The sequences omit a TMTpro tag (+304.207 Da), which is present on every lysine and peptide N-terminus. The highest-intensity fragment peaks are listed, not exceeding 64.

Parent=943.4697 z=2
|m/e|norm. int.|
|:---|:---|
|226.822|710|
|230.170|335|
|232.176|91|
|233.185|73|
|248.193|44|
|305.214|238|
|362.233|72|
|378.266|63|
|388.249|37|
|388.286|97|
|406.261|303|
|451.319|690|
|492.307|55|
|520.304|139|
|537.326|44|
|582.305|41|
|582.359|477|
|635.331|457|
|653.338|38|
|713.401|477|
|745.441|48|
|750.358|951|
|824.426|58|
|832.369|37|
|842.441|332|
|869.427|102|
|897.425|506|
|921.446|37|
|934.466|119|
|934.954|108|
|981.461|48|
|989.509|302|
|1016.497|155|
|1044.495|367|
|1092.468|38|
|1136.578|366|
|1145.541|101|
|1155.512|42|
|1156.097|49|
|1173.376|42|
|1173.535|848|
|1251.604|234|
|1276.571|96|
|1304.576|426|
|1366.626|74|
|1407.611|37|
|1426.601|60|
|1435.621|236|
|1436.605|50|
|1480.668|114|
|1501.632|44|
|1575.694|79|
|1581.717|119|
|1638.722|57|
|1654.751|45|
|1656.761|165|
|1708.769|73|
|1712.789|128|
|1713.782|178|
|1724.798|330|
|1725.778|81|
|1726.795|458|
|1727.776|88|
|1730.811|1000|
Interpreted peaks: 305.214 (whole tag), 378.266 (a1), 406.261 (b1), 451.319 (y1), 492.307 (a2), 520.304 (b2), 582.359 (y2), 635.331 (b3), 713.401 (y3), 750.358 (b4), 824.426 (y4-H2O), 842.441 (y4), 869.427 (a5), 897.425 (b5), 934.466 (precursor-H2O++), 934.954 (precursor-NH3++), 989.509 (y5), 1016.497 (a6), 1044.495 (b6), 1136.578 (y6), 1145.541 (a7), 1173.535 (b7), 1251.604 (y7), 1304.576 (b8), 1366.626 (y8), 1435.621 (b9), 1480.668 (y9)
Call: TNDDFFEMMK, probability 0.99
Modifications: only the fixed ones
Elemental formula: C71[13C]14H130N14[15N]4O25S2
Mass error: +0.1 ppm
Bond coverage: 9 of 9
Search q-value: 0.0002
Order not shown by the fragments: none

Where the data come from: Enzymatic digestion was performed using trypsin. These spectra were measured on Orbitrap Fusion Lumos.